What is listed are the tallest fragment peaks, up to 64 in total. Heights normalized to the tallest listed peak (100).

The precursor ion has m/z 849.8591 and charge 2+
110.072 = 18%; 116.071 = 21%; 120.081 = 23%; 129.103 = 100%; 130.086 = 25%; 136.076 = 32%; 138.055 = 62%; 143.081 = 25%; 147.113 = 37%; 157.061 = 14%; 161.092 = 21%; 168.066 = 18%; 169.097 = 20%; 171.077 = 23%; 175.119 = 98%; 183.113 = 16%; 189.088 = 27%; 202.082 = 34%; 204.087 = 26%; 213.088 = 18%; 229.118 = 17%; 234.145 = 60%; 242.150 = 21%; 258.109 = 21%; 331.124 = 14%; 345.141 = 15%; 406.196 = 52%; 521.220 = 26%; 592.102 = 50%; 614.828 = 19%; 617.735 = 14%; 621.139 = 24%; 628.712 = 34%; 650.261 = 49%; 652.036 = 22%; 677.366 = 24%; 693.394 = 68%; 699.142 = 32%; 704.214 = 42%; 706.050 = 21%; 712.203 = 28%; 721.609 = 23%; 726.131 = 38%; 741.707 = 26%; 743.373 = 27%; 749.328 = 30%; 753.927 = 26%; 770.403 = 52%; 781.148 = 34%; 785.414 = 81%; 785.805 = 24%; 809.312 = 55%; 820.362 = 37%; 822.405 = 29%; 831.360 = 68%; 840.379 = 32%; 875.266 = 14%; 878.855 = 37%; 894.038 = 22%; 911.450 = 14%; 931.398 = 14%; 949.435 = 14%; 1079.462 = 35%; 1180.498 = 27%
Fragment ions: 147.11 (y1+); 234.15 (y2+); 406.20 (y4+); 521.22 (y5+); 650.26 (y6+); 749.33 (y7+); 820.36 (y8+); 1079.46 (y10+); 1180.50 (y11+); 189.09 (b2+); 129.10 (y1-H2O+); 130.09 (y1-NH3+); 931.40 (y9-NH3+); 171.08 (b2-H2O+); 258.11 (b3-H2O+); 161.09 (a2+); 331.12 (int. SNE); 345.14 (int. NET)
Top candidate: STSNETMQAVEDGDSK - confident
Mods: none | Theoretical neutral mass: 1697.7050 Da | Matched intensity: 29% | Cleavages seen: 10 of 15 | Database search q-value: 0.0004 | Order not fixed by the main ion series: S1-T2, S3-E5, M7-Q8, G13-D14

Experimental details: The sample derives from Homo sapiens. The sample: strain: HCT116 RAD21-mAID-mClover OsTIR1; material: chromatin-bound protein immunoprecipitate. The peptides come from proteins digested with trypsin. Instrument: Q Exactive. Charge deconvolution was applied to those fragments whose charge was readable.